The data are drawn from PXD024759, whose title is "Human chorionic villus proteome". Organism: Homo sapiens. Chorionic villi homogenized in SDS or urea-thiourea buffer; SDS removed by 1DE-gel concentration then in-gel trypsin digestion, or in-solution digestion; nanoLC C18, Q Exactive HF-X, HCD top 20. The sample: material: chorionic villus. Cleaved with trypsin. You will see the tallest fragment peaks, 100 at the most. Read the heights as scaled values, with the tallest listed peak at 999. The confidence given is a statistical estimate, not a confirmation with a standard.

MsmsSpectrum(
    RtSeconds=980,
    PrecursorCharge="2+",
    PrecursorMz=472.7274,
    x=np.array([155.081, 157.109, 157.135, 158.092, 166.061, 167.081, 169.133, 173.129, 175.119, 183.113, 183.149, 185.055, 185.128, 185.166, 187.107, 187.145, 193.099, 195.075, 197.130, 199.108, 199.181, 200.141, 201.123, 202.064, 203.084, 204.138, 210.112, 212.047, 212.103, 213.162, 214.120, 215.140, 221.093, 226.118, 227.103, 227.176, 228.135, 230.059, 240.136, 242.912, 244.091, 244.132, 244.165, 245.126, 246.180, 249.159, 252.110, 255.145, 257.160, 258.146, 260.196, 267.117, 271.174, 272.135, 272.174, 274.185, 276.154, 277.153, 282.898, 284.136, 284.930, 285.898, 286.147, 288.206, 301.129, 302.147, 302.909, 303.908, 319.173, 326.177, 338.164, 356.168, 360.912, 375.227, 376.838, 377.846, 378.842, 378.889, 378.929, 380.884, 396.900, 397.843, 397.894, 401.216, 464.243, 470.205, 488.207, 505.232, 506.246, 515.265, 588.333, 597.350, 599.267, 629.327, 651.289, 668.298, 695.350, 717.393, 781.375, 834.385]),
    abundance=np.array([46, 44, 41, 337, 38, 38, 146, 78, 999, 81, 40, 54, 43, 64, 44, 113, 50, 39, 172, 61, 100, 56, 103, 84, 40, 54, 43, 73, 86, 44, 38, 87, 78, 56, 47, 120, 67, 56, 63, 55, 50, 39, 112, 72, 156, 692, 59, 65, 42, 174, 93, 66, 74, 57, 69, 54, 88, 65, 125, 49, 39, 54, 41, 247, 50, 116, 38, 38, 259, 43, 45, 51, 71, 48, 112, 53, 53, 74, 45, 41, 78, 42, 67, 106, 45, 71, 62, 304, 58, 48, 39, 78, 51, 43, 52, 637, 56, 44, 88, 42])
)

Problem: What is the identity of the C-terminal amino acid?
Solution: R, that is, arginine.

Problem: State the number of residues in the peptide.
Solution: Number of residues: 8.

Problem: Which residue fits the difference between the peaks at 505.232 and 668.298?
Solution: Subtraction gives 163.066, which matches the residue mass of tyrosine (Y) (163.063).

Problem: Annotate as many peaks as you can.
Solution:
y1 175.119
y3 319.173
y5 505.232
y6 668.298
y7 781.375
b2 277.153
y1-18 157.109
y1-17 158.092
y2-17 245.126
y3-17 302.147
y5-17 488.207
a2 249.159
GEG internal 244.091

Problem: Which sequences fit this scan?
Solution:
* YIYGEGSR | high, 95%

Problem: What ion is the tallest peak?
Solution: You are looking at y1 at m/z 175.119, which corresponds to the last residue (R), charge 1+.

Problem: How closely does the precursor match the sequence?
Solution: The expected m/z is 472.7272, making the error +0.3 ppm.